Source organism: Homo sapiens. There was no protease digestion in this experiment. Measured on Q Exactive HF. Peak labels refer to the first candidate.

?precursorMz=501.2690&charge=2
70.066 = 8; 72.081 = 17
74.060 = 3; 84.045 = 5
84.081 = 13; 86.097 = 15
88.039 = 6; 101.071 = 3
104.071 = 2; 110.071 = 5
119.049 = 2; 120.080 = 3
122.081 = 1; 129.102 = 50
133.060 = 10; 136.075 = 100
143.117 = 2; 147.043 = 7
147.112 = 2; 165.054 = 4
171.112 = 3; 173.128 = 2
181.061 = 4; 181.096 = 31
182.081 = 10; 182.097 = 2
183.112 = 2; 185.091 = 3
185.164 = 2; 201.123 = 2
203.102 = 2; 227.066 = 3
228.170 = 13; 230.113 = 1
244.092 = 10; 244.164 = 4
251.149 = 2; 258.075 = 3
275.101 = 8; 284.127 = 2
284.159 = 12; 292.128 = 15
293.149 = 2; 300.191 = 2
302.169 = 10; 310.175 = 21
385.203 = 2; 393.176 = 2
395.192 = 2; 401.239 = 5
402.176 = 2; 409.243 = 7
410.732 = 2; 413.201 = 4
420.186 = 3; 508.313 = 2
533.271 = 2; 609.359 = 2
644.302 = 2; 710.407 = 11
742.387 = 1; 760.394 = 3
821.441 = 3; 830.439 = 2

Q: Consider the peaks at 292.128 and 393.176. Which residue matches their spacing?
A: Observed 101.048, residue mass 101.048, matched to threonine (T).

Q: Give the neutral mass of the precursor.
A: Evaluating 2 × (m/z − 1.00728) gives 1000.523 Da.

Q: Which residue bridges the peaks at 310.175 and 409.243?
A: Observed 99.068, residue mass 99.068, matched to valine (V).

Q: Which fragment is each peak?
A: 182.081 (y1+), 310.175 (y2+), 409.243 (y3+), 508.313 (y4+), 609.359 (y5+), 710.407 (y6+), 292.128 (b2+), 393.176 (b3+), 410.732 (b7++), 293.149 (y2-NH3+), 821.441 (y7-NH3+), 275.101 (b2-NH3+), 173.128 (internal TV-CO), 183.112 (internal TV-H2O), 185.091 (internal TT-H2O), 201.123 (internal TV), 203.102 (internal TT), 228.170 (internal VK), 230.113 (internal QT), 284.159 (internal TTV-H2O), 300.191 (internal TVV), 302.169 (internal TTV), 401.239 (internal TTVV), 72.081 (immonium V), 74.060 (immonium T), 84.045 (immonium Q-NH3), 84.081 (immonium K-NH3), 101.071 (immonium Q), 136.075 (immonium Y)

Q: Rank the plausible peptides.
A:
1. YQTTVVKY - 0.99

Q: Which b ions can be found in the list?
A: b2, b3 and b7.